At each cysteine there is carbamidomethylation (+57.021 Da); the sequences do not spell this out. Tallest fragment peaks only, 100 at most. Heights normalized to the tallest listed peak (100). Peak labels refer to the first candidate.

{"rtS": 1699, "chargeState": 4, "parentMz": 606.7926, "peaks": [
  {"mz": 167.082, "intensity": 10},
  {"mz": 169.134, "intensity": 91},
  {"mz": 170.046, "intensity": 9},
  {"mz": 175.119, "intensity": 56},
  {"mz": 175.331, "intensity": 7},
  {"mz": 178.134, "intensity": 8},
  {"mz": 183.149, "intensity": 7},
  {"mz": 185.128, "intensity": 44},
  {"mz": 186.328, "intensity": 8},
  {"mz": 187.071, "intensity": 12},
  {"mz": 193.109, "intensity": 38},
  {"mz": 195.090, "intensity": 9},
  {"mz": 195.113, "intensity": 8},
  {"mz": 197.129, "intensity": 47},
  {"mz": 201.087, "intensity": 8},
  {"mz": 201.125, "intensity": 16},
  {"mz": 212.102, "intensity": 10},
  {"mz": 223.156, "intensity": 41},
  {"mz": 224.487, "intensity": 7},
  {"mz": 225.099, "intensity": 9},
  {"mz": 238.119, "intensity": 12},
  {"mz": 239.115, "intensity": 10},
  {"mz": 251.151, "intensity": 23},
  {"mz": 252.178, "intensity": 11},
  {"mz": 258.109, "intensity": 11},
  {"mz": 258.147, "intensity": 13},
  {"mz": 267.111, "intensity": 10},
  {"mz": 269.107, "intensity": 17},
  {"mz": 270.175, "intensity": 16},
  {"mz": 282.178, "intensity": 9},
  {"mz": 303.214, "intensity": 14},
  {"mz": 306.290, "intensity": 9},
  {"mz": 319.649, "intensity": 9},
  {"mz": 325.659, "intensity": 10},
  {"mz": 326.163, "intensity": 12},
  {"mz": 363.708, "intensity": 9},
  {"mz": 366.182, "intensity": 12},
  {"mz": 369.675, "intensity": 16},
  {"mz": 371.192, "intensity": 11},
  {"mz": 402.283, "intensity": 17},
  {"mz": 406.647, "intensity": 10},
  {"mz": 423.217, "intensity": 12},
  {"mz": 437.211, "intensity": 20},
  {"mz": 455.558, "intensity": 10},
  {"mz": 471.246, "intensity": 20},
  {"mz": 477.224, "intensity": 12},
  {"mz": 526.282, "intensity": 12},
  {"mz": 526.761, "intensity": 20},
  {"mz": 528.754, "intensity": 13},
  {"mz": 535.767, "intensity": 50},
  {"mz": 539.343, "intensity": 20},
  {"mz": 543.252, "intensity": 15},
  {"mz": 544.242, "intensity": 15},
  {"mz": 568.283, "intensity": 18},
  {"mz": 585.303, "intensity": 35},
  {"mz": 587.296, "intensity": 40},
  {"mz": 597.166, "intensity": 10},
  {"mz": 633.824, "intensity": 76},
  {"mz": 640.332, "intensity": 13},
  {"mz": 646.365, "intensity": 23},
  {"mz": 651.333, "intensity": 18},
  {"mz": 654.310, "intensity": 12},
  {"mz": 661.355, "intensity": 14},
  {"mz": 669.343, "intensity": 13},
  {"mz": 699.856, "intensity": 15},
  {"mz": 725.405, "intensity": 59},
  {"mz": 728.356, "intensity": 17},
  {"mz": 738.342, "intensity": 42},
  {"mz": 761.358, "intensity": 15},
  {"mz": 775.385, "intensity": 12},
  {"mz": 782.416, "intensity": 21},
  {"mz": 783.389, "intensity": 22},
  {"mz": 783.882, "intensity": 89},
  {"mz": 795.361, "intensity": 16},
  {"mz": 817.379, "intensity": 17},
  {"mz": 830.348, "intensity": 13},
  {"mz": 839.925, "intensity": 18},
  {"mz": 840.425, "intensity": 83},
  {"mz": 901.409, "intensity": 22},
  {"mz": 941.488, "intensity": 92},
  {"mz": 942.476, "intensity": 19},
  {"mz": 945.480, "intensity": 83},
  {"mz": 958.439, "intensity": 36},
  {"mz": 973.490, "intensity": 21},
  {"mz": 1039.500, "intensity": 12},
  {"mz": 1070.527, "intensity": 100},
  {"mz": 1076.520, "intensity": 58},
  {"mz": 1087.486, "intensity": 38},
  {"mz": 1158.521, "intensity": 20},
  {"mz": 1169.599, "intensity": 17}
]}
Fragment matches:
175.119,y1 +R
303.214,y2 +K
402.283,y3 +V
539.343,y4 +H
270.175,y4²⁺
725.405,y6 +GE
840.425,y7 +D
941.488,y8 +T
471.246,y8²⁺
1070.527,y9 +E
535.767,y9²⁺
1169.599,y10 +V
585.303,y10²⁺
633.824,y11²⁺ +P
669.343,y12²⁺ +A
258.147,b2 +KE
738.342,b6
369.675,b6²⁺
901.409,b7 +Y
958.439,b8 +G
1087.486,b9 +E
544.242,b9²⁺
1158.521,b10 +A
526.761,y9-H2O²⁺
169.134,int PV-CO
187.071,int GE
197.129,int PV
201.087,int EA
223.156,int HL-CO
239.115,int EH-CO
251.151,int HL
258.109,int GEA
267.111,int EH
Best match: KEHLDDYGEAPVETDGEHVKR
Assignment confidence: high
Modifications: none
Precursor mass error: +2.5 ppm
Intensity explained: 53%
Protein match: Ski-like protein (SKIL, P12757)
Protein positions: 51-71
Order taken from the database: K1-E2, H3-D6, G16-E17

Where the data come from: Sample origin: Homo sapiens. Digestion enzyme: trypsin. Peptides were fragmented with HCD.